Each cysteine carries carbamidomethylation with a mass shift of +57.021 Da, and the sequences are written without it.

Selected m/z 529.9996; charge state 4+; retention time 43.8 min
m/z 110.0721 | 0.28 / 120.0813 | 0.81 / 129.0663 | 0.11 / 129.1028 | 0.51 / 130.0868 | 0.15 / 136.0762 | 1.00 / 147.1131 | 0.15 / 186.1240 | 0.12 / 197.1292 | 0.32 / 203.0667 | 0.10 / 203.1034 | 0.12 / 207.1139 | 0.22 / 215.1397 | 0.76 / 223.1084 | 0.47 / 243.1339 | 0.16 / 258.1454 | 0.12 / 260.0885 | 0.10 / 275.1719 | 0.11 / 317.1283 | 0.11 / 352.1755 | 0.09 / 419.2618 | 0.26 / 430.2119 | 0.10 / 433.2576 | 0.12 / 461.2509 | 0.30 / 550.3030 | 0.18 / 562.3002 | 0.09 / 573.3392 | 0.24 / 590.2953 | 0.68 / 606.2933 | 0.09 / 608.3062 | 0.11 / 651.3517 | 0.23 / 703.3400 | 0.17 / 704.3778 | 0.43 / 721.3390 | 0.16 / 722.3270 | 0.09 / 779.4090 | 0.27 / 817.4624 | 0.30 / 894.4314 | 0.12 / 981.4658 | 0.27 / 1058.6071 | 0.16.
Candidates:
#1 EIVHEMFSYSDGATMSGKK, probability 0.99
Mods: none
Error: +4.1 ppm
Intensity explained: 71%
Bond coverage: 9 of 18
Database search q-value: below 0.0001
Neutral mass: 2115.969 Da
Fragment matches: 110.0721 [immonium H] | 120.0813 [immonium F] | 129.0663 [int GA] | 129.1028 [y1-H2O] | 130.0868 [y1-NH3] | 136.0762 [immonium Y] | 147.1131 [y1] | 186.1240 [int GK] | 203.0667 [int SD] | 215.1397 [a2] | 243.1339 [b2] | 260.0885 [int SDG] | 419.2618 [y4] | 461.2509 [b4-H2O] | 550.3030 [y5] | 590.2953 [b5-H2O] | 608.3062 [b5] | 651.3517 [y6] | 704.3778 [y7-H2O] | 721.3390 [b6-H2O] | 779.4090 [y8] | 894.4314 [y9] | 981.4658 [y10]

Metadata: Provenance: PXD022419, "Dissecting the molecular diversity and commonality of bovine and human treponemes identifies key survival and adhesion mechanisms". Enzymatic digestion was performed using trypsin. Recorded on Q Exactive.